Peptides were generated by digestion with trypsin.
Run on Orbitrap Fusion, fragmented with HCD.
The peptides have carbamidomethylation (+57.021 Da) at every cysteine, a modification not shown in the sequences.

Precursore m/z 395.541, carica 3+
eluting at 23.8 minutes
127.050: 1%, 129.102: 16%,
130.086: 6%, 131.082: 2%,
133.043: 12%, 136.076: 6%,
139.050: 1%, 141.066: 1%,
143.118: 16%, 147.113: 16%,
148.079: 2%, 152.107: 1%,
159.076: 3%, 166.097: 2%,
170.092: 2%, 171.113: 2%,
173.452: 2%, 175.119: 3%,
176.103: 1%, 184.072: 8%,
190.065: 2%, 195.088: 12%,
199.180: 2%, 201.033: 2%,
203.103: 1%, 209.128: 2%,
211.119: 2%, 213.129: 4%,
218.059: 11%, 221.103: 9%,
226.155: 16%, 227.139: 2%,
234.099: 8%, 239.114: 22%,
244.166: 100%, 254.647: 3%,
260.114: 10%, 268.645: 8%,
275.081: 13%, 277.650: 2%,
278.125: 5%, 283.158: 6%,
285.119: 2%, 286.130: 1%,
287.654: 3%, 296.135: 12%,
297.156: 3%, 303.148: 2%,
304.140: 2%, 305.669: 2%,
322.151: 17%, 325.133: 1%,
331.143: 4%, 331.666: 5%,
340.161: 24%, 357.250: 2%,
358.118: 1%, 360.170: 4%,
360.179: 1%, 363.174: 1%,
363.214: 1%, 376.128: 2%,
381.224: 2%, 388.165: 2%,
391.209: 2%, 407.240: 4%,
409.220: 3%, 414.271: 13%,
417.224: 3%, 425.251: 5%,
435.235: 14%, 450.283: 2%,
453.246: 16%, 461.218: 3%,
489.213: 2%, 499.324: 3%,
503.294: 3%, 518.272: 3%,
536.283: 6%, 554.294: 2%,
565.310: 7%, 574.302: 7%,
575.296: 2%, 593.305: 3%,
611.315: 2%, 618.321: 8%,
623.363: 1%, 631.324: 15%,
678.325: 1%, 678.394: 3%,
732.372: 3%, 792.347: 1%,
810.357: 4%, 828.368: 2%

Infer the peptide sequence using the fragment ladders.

The 3+ precursor ion, m/z 395.541, has neutral mass 1183.601 Da.

y ladder, starting at 19.018 for water plus a proton, read from the C-terminus:
y1 147.113: +128.095 = K
y2 244.166: +97.053 = P
y3 357.250: +113.084 = L/I
y4 414.271: +57.021 = G
y5 574.302: +160.031 = C(+57.02)
y6 631.324: +57.022 = G
y7 732.372: +101.048 = T
Interval from the last y ion to the full peptide (MH+): 452.24 = a stretch that the mass alone does not identify

b series from the N-terminal end, starting value H+ (1.007):
b2 239.114: +238.107 = a gap, perhaps H + T
b3 340.161: +101.047 = T
b4 453.246: +113.085 = L/I
b5 554.294: +101.048 = T
b6 611.315: +57.021 = G
b8 828.368: +217.053 = a gap, perhaps C(+57.02) + G
Beyond the last b ion, up to the whole peptide (MH+, less water): 338.23 = a stretch that the mass alone does not identify

So far the sequence reads [238.107]TLTGCGLPK, with masses in place of the unread parts. Read L as L or I.

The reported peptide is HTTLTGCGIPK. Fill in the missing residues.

238.107 = HT (calculated 238.107)
The peptide's calculated mass is 1183.602 Da.

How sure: confident, 99%
Peak assignments: 147.113 (y1); 244.166 (y2); 357.250 (y3); 414.271 (y4); 574.302 (y5); 287.654 (y5++); 631.324 (y6); 732.372 (y7); 239.114 (b2); 340.161 (b3); 453.246 (b4); 554.294 (b5); 277.650 (b5++); 611.315 (b6); 828.368 (b8); 129.102 (y1-H2O); 130.086 (y1-NH3); 226.155 (y2-H2O); 227.139 (y2-NH3); 221.103 (b2-H2O); 322.151 (b3-H2O); 435.235 (b4-H2O); 536.283 (b5-H2O); 268.645 (b5-H2O++); 593.305 (b6-H2O); 297.156 (b6-H2O++); 810.357 (b8-H2O); 211.119 (a2); 425.251 (a4); 131.082 (int TG-CO); 141.066 (int TG-H2O); 143.118 (int GI-CO); 159.076 (int TG); 171.113 (int GI); 190.065 (int GC-CO); 203.103 (int TT); 218.059 (int GC); 275.081 (int GCG); 331.143 (int CGI); 376.128 (int TGCG); 388.165 (int GCGI); 133.043 (C(cam) immonium)